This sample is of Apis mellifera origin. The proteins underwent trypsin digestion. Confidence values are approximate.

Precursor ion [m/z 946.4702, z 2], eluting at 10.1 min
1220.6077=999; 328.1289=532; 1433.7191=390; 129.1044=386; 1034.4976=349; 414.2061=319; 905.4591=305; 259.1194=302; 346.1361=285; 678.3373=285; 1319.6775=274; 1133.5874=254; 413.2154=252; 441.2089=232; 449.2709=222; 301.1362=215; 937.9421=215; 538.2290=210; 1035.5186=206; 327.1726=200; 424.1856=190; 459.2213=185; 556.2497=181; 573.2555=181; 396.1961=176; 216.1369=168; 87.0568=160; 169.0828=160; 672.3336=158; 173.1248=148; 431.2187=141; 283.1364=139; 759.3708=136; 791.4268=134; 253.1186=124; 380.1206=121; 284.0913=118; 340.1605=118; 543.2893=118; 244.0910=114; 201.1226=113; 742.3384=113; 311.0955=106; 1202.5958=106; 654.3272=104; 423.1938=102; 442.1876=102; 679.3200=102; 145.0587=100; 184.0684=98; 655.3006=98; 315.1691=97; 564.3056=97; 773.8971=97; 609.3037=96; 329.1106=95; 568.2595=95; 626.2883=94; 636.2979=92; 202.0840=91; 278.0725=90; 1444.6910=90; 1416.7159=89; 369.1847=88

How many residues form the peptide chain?
The peptide is 18 residues long.

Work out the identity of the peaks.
[(1220.61, "y11"), (328.13, "b4-H2O"), (1433.72, "y13"), (129.10, "y1-H2O"), (1034.50, "y9"), (905.46, "y8"), (346.14, "b4"), (678.34, "y6"), (1319.68, "y12"), (1133.59, "y10"), (441.21, "b5-H2O"), (449.27, "y4"), (937.94, "precursor-NH3++"), (459.22, "b5"), (556.25, "b6-NH3"), (573.26, "b6"), (216.14, "int(SK)"), (87.06, "imm N"), (672.33, "b7"), (173.12, "int(SI-CO)"), (431.22, "a5"), (759.37, "b8"), (791.43, "y7"), (244.09, "int(EN)"), (201.12, "int(SI)"), (742.34, "b8-NH3"), (1202.60, "y11-H2O"), (654.33, "b7-H2O"), (442.19, "b5-NH3"), (145.06, "b2"), (184.07, "int(NS-H2O)"), (655.30, "b7-NH3"), (315.17, "int(NSI)"), (564.31, "y5"), (773.90, "y14++"), (329.11, "b4-NH3"), (202.08, "int(NS)"), (1416.72, "y13-NH3")]

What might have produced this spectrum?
{"SGNSINVSVENINDSSKK": "99%"}

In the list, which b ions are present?
b2, b4, b5, b6, b7 and b8.